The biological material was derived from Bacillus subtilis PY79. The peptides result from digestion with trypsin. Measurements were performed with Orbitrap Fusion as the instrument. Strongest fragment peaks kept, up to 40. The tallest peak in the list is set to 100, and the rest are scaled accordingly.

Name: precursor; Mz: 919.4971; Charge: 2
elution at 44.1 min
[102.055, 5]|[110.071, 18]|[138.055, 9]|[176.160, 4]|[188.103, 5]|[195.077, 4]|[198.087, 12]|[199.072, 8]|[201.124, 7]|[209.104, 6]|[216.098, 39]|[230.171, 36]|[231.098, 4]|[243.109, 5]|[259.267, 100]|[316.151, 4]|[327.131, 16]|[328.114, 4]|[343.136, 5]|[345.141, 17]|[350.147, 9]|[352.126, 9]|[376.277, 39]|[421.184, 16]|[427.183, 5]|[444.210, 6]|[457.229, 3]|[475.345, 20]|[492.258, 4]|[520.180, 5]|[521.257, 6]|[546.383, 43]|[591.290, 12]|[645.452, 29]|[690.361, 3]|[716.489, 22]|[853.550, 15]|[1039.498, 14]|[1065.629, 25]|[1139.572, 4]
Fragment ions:
376.28  y1
475.35  y2
546.38  y3
645.45  y4
716.49  y5
853.55  y6
1065.63  y8
216.10  b2
345.14  b3
444.21  b4
198.09  b2-18
199.07  b2-17
327.13  b3-18
328.11  b3-17
427.18  b4-17
188.10  a2
201.12  int VT
209.10  int HA
231.10  int TE
316.15  int VTD
350.15  int PDH
421.18  int PDHA
591.29  int PDHAVA
102.06  immonium E
110.07  immonium H
230.17  cleaved tag
Putative peptide: NTEVTDIPDHAVAVK(+229.16) (confident, 99%)
PTMs: a TMT 6/10/11-plex tag on K15 | Formula: C77[13C]4H133N20[15N]O27 | Theoretical neutral mass: 1836.9784 Da | Precursor mass error: +0.7 ppm | Share of listed intensity explained: 71% | Bonds covered: 10 of 14 | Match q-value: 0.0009 | Protein: Acetate kinase (ackA, P37877) | Order not shown by the fragments: N1-T2, T5-I7, P8-D9